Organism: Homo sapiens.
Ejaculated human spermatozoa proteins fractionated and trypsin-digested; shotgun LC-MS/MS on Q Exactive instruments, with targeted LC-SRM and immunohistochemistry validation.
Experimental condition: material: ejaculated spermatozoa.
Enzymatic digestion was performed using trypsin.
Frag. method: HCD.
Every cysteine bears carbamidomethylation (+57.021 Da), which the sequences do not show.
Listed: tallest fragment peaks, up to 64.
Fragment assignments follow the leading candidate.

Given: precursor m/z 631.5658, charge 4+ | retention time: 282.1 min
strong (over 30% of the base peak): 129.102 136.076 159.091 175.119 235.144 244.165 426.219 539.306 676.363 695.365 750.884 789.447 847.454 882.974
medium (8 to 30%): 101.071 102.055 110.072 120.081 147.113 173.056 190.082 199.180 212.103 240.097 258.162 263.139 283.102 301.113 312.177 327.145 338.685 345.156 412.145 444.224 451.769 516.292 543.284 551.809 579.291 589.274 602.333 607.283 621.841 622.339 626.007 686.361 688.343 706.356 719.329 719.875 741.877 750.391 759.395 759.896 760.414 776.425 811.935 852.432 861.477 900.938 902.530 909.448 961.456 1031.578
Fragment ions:
| m/z | ion |
|---|---|
| 101.071 | imm Q |
| 102.055 | imm E |
| 110.072 | imm H |
| 136.076 | imm Y |
| 159.091 | imm W |
| 173.056 | N(+0.98)G internal |
| 175.119 | y1 |
| 235.144 | a2 |
| 263.139 | b2 |
| 301.113 | N(+0.98)GQ internal |
| 312.177 | y2 |
| 327.145 | GTW-18 internal |
| 338.685 | y5^2 |
| 345.156 | GTW internal |
| 426.219 | y3 |
| 444.224 | VGTW internal |
| 451.769 | y7^2 |
| 516.292 | y8^2 |
| 539.306 | y4 |
| 551.809 | y9^2 |
| 579.291 | a5 |
| 589.274 | b5-18 |
| 602.333 | y10^2 |
| 607.283 | b5 |
| 621.841 | y11-18^2 |
| 622.339 | y11-18^2 13C |
| 676.363 | y5 |
| 686.361 | y12-18^2 |
| 688.343 | b6-18 |
| 695.365 | y12^2 |
| 706.356 | b6 |
| 750.391 | y13-18^2 |
| 750.884 | y13-17^2 |
| 759.395 | y13^2 |
| 759.896 | y13^2 13C |
| 789.447 | y6 |
| 900.938 | y16-17^2 |
| 902.530 | y7 |
| 909.448 | y16^2 |
| 1031.578 | y8 |
Proposed sequence: YVGTWVN(+0.98)GQQEGTAELIHLNHR (uncertain, 50%); or YVGTWVNGQ(+0.98)QEGTAELIHLNHR (outside chance, 35%); or YVGTWVNGQQ(+0.98)EGTAELIHLNHR (outside chance, 15%)
Localization is not certain.
Protein: Radial spoke head 1 homolog (RSPH1, Q8WYR4)
Residues: 137-158
Species: Homo sapiens
Precursor neutral mass: 2522.234 Da